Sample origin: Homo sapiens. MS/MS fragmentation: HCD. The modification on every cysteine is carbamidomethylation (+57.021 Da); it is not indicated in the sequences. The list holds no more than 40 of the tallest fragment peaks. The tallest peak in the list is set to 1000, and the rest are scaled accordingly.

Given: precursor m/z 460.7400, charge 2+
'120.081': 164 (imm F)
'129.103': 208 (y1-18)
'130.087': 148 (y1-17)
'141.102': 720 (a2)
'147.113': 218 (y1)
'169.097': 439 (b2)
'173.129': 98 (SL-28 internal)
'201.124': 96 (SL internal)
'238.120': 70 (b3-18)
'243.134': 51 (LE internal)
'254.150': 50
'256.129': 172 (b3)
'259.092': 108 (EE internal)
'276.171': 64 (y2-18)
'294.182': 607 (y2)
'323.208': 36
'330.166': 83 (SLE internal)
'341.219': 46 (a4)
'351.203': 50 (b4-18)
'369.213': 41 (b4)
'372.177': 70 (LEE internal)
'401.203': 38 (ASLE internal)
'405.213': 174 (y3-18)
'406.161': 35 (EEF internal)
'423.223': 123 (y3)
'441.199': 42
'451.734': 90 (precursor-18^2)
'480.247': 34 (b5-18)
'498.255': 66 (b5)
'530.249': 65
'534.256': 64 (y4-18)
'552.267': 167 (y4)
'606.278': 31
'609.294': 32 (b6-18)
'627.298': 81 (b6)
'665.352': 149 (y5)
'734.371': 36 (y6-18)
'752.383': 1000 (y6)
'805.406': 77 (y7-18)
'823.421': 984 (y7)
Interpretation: PASLEEFK, firm, 99%
Molecular formula: C42H65N9O14; Explained intensity: 97%; From protein: Plasmalemma vesicle-associated protein (PLVAP, Q9BX97); Protein positions: 415-422; Protein's organism: Homo sapiens; Order taken from the database: none